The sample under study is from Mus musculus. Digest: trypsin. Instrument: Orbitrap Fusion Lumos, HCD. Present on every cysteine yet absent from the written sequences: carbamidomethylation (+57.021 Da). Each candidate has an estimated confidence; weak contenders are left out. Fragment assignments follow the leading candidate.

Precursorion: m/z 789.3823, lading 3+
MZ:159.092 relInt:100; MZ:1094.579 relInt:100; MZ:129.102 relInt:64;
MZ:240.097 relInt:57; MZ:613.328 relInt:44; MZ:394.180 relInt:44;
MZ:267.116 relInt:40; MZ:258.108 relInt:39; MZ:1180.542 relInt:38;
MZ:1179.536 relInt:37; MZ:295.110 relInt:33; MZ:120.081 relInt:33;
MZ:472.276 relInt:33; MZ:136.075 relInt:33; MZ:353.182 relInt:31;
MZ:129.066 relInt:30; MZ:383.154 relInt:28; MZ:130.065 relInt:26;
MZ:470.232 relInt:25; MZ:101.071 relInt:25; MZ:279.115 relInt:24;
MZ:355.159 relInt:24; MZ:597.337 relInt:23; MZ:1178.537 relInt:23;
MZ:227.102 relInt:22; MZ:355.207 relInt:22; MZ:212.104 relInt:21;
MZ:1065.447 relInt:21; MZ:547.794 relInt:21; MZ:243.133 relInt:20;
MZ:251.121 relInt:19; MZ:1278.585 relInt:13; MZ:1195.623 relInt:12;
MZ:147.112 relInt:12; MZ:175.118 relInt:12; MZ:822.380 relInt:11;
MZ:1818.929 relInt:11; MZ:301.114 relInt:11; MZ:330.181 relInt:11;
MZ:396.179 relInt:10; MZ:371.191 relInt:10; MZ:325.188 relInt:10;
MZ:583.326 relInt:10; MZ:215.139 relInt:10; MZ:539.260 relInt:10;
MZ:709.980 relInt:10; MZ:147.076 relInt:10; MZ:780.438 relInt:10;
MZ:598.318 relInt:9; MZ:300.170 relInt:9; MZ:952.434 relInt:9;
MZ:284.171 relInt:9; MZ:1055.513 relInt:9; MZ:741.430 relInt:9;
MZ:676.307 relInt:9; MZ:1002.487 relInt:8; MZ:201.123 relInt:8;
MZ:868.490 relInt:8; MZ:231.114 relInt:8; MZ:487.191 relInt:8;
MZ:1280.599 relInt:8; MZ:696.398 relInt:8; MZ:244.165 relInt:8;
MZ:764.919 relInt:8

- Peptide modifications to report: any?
  No modifications to list.

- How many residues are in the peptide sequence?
  It contains 20 residues.

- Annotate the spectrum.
  147.11 (y1 +K), 284.17 (y2 +H), 355.21 (y3 +A), 470.23 (y4 +D), 583.33 (y5 +I), 696.40 (y6 +L), 868.49 (y8 +TA), 1094.58 (y10 +PE), 547.79 (y10^2+), 1195.62 (y11 +T), 598.32 (y11^2+), 258.11 (b2 +EQ), 371.19 (b3 +L), 129.10 (y1-18), 240.10 (b2-18), 353.18 (b3-18), 539.26 (b4-18), 301.11 (DQG internal), 487.19 (WDQG internal), 101.07 (imm Q), 159.09 (imm W)

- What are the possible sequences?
  EQLWDQGWQTPETALIDAHK (99%)